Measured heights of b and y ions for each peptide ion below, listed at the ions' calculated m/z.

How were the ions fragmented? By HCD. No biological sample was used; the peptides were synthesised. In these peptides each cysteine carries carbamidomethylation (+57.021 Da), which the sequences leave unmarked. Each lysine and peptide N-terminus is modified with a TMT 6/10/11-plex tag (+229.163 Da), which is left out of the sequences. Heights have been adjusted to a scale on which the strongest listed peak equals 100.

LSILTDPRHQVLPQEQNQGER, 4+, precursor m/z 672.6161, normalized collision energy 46
1085.497 19% = y9; 988.444 8% = y8; 872.529 100% = b6; 860.386 20% = y7; 757.502 8% = b5
731.343 12% = y6; 695.904 5% = b10^2+; 656.454 22% = b4; 631.875 13% = b9^2+; 603.284 20% = y5
563.345 16% = b8^2+; 543.370 52% = b3; 489.242 10% = y4; 464.272 5% = b10^3+; 430.286 52% = b2
361.183 14% = y3; 343.254 31% = b1; 304.162 2% = y2; 175.119 35% = y1

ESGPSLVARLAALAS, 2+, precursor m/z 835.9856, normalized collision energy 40
1381.800 3% = b12; 1312.758 31% = y14; 1310.763 2% = b11; 1225.726 20% = y13; 1168.705 14% = y12
1126.642 2% = b9; 1071.652 3% = y11; 984.620 4% = y10; 970.541 11% = b8; 899.504 29% = b7
871.536 10% = y9; 800.435 70% = b6; 783.464 19% = b14^2+; 747.946 35% = b13^2+; 701.430 6% = y7
691.404 43% = b12^2+; 687.351 32% = b5; 655.885 27% = b11^2+; 620.367 9% = b10^2+; 600.319 3% = b4
563.825 36% = b9^2+; 503.266 33% = b3; 446.245 43% = b2; 359.213 100% = b1; 290.171 2% = y3
177.087 10% = y2; 106.050 2% = y1

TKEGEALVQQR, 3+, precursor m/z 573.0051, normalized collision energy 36
1029.532 11% = y9; 900.490 22% = y8; 771.948 33% = b10^2+; 714.426 22% = y6; 707.919 22% = b9^2+
693.899 22% = y10^2+; 643.890 56% = b8^2+; 643.389 11% = y5; 594.355 100% = b7^2+; 537.813 67% = b6^2+
530.305 11% = y4; 502.295 44% = b5^2+; 409.263 22% = b3^2+; 175.119 56% = y1

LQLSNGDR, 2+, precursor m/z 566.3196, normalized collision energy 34
957.520 67% = b7; 842.493 7% = b6; 789.385 32% = y7; 785.472 12% = b5; 671.429 17% = b4
661.326 17% = y6; 584.397 31% = b3; 471.313 38% = b2; 461.210 4% = y4; 347.167 3% = y3
343.254 36% = b1; 290.146 2% = y2; 175.119 100% = y1

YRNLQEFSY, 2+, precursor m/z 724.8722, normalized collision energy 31
1267.663 6% = b8; 1180.631 15% = b7; 1056.511 6% = y8; 1033.563 39% = b6; 904.520 14% = b5
776.462 8% = b4; 673.283 1% = y5; 663.378 3% = b3; 634.335 65% = b8^2+; 590.819 65% = b7^2+
549.335 4% = b2; 517.285 100% = b6^2+; 452.764 22% = b5^2+; 416.182 4% = y3; 393.234 3% = b1
388.734 7% = b4^2+; 269.113 29% = y2; 182.081 16% = y1

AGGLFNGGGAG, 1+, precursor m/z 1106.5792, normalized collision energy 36
1031.547 3% = b10; 960.510 11% = b9; 903.489 10% = b8; 846.467 11% = b7; 789.446 32% = b6
675.403 29% = b5; 528.334 84% = b4; 415.250 100% = b3; 358.229 25% = b2; 318.141 1% = y5
301.207 38% = b1

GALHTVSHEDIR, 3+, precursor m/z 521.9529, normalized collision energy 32
956.480 15% = y8; 895.520 4% = b7; 855.432 21% = y7; 808.488 6% = b6; 756.363 44% = y6
709.419 4% = b5; 695.370 3% = b11^2+; 669.331 12% = y5; 639.333 42% = y11^2+; 638.828 57% = b10^2+
608.372 12% = b4; 581.314 6% = b9^2+; 532.273 7% = y4; 516.793 2% = b8^2+; 478.743 6% = y8^2+
471.313 34% = b3; 448.264 2% = b7^2+; 428.220 3% = y7^2+; 404.748 3% = b6^2+; 403.230 4% = y3
378.685 6% = y6^2+; 358.229 5% = b2; 355.213 35% = b5^2+; 335.169 4% = y5^2+; 304.690 32% = b4^2+
288.203 100% = y2; 175.119 14% = y1

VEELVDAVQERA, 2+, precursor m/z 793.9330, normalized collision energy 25
1341.710 7% = b10; 1258.627 17% = y11; 1129.585 15% = y10; 1084.609 10% = b8; 1000.542 10% = y9
985.540 14% = b7; 914.503 91% = b6; 887.458 7% = y8; 799.476 19% = b5; 788.390 12% = y7
749.409 29% = b11^2+; 700.408 15% = b4; 673.363 100% = y6; 602.326 8% = y5; 587.324 21% = b3
503.257 5% = y4; 458.281 21% = b2; 329.239 26% = b1; 246.156 16% = y2